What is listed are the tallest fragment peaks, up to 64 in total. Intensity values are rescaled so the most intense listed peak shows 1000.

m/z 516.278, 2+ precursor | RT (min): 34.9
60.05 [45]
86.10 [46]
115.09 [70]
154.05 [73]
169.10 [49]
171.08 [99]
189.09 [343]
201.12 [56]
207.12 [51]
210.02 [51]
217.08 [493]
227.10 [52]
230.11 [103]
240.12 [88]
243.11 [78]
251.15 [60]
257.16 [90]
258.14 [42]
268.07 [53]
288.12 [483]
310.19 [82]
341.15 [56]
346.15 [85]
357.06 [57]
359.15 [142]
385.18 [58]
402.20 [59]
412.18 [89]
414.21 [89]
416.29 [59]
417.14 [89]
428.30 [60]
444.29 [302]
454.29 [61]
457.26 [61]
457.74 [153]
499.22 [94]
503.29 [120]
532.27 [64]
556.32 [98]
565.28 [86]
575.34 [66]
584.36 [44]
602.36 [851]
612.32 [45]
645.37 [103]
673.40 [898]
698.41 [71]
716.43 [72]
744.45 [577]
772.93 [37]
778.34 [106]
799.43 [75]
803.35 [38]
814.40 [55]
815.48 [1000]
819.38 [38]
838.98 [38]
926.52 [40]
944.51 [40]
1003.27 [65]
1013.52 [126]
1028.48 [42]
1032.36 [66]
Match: SEAAASAGLRV (prob. 0.99)
Theoretical neutral mass: 1030.5407 Da
Intensity explained: 65%
From protein: TRPM8 channel-associated factor 2 (TCAF2, A6NFQ2)
Position in protein: 562-572
Observed mass: 1030.541 Da
Order not shown by the fragments: S6-A7, G8-R10
Ions assigned: 444.29 y(4); 602.36 y(6); 673.40 y(7); 744.45 y(8); 815.48 y(9); 944.51 y(10); 217.08 b(2); 288.12 b(3); 359.15 b(4); 457.74 b(10)(2+); 257.16 y(2)-17; 584.36 y(6)-18; 926.52 y(10)-18; 412.18 b(5)-18; 499.22 b(6)-18; 189.09 a(2); 230.11 internal AAS; 86.10 Imm-L/I

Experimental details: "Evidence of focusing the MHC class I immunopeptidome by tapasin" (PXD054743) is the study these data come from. The sample was sourced from Homo sapiens. The peptides under study were measured in the absence of a protease digestion step. What were the spectra measured on? TripleTOF 5600.